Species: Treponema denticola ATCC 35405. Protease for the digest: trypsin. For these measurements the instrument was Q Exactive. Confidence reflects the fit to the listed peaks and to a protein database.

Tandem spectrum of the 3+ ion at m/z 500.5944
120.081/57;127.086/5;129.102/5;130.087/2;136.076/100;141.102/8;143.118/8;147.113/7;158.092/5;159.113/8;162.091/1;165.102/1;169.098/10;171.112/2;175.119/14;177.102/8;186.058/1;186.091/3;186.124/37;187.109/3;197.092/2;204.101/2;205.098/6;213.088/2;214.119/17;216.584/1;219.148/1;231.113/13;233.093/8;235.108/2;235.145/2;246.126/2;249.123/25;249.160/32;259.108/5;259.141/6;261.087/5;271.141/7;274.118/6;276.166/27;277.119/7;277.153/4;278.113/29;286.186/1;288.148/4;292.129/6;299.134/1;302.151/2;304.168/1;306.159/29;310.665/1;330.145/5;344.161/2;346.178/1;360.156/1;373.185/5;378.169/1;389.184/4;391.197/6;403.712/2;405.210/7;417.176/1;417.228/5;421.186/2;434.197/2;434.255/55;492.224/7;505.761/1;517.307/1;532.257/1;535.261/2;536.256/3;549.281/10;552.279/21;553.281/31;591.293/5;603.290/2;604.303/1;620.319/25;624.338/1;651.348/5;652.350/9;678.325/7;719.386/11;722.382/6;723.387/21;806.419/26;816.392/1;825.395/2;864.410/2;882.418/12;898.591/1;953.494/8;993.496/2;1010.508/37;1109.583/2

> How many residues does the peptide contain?
13 residues.

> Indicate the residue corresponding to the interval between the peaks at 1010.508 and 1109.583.
Observed 99.075, residue mass 99.068, matched to valine (V).

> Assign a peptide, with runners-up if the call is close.
IYNVGFSVADMRK (high, 99%)

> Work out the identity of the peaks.
| m/z | ion |
|---|---|
| 147.113 | y1 |
| 434.255 | y3 |
| 549.281 | y4 |
| 620.319 | y5 |
| 310.665 | y5^2 |
| 719.386 | y6 |
| 806.419 | y7 |
| 403.712 | y7^2 |
| 953.494 | y8 |
| 1010.508 | y9 |
| 505.761 | y9^2 |
| 1109.583 | y10 |
| 277.153 | b2 |
| 391.197 | b3 |
| 129.102 | y1-18 |
| 130.087 | y1-17 |
| 286.186 | y2-17 |
| 417.228 | y3-17 |
| 532.257 | y4-17 |
| 603.290 | y5-17 |
| 302.151 | y5-17^2 |
| 373.185 | b3-18 |
| 249.160 | a2 |
| 143.118 | int VA-28 |
| 159.113 | int SV-28 |
| 169.098 | int SV-18 |
| 171.112 | int VA |
| 177.102 | int GF-28 |
| 186.124 | int NV-28 |
| 187.109 | int SV |
| 205.098 | int GF |
| 214.119 | int NV |
| 235.108 | int FS |
| 271.141 | int NVG |
| 274.118 | int GFS-18 |
| 278.113 | int YN |
| 288.148 | int MR |
| 292.129 | int GFS |
| 120.081 | immonium F |
| 136.076 | immonium Y |
Likely interfering peptide: EFAVFETR, 2+, precursor 499.75. Ions: y1 175.119, y2 276.166, b2 277.119, y3 405.210, y4 552.279, y5 651.348, y6 722.382